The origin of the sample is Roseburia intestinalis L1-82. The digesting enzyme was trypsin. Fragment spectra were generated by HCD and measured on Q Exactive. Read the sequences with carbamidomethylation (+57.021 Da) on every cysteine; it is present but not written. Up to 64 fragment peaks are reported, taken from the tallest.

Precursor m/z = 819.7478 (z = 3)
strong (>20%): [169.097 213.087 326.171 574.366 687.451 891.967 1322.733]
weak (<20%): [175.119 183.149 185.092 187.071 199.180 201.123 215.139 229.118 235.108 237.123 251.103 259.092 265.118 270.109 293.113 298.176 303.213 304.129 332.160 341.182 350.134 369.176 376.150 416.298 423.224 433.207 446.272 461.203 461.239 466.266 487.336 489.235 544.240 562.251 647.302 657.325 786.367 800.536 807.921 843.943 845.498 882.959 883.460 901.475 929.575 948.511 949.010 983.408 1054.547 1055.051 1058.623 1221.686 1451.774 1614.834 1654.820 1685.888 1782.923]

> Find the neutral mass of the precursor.
Multiplying (m/z − 1.00728) by 3 gives a neutral mass of 2456.222 Da.

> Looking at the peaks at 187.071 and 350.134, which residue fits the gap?
The gap is 163.063, which matches tyrosine (Y), residue mass 163.063.

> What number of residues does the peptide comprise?
Residue count: 21.

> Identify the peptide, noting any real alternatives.
ADYPDIPAYETYEELLSAIRK
Reliability: high, 99%

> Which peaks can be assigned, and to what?
303.213: y2 | 416.298: y3 | 487.336: y4 | 574.366: y5 | 687.451: y6 | 800.536: y7 | 929.575: y8 | 1058.623: y9 | 1221.686: y10 | 1322.733: y11 | 1451.774: y12 | 1614.834: y13 | 807.921: y13^2 | 1685.888: y14 | 1782.923: y15 | 891.967: y15^2 | 948.511: y16^2 | 1054.547: y18^2 | 187.071: b2 | 350.134: b3 | 882.959: y15-H2O^2 | 883.460: y15-NH3^2 | 169.097: int. PA | 185.092: int. PD-CO | 201.123: int. LS | 213.087: int. PD | 229.118: int. DI | 235.108: int. AY | 237.123: int. TY-CO | 259.092: int. EE | 265.118: int. TY | 293.113: int. YE | 326.171: int. PDI | 332.160: int. PAY | 376.150: int. DYP | 423.224: int. PDIP | 461.203: int. PAYE | 489.235: int. YPDI | 562.251: int. PAYET | 657.325: int. PDIPAY | 949.010: y16^2 isotope | 1055.051: y18^2 isotope

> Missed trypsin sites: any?
1: after R20.